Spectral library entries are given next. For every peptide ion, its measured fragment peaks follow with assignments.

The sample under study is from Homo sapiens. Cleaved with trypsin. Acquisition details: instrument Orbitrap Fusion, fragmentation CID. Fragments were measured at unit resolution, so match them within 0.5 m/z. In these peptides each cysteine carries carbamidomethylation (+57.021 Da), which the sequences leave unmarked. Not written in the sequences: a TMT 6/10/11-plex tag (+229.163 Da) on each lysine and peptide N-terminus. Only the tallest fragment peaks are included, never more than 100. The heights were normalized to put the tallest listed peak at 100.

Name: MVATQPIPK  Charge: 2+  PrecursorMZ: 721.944
230.3 11
273.3 3
288.3 3
301.3 9
333.2 3 a1
361.2 8 b1
372.3 5
376.3 6 y1
377.3 2 y1 M+1
400.2 13
401.2 2
432.3 3 a2
460.3 10 b2
461.4 2 b2 M+1
472.3 2
473.4 64 y2
474.3 8 y2 M+1
505.3 3
522.5 4
531.4 14 b3
586.4 3 y3
588.3 2
603.5 2
604.6 2
614.3 2 b4-H2O
631.4 2
632.3 13 b4
633.4 3 b4 M+1
643.5 2
649.4 5
651.4 2
659.8 4
668.5 100
670.7 2
672.5 2
676.3 3
679.3 3
682.0 2
683.6 46 y4
686.7 17
688.8 9
690.0 18
691.1 2
691.7 4
693.0 7
694.1 2
695.0 6
696.0 4
698.3 2
699.8 8
701.0 15
704.2 7
706.2 19
707.4 7
708.2 3
709.3 3
710.4 3
713.3 24
732.4 4
742.3 10 b5-H2O
743.4 2
760.3 37 b5
761.4 4 b5 M+1
793.2 3
794.4 6
811.3 2
828.5 3
829.6 2
836.9 3
847.7 5
857.3 4
907.3 2
909.5 3
910.5 2
912.5 9 y6
942.3 4
946.2 2
970.6 34 b7
983.3 10
984.5 3
986.2 2
995.1 3
996.2 2
1004.0 3
1021.5 2
1043.2 27
1044.4 12
1066.2 2
1082.7 7 y8
1142.2 3
1143.4 3
1155.3 4
1213.4 4
1268.4 2
1284.4 5
1285.4 8
1286.4 6
1287.5 6
1288.5 8
1289.6 3
ID confidence: near certain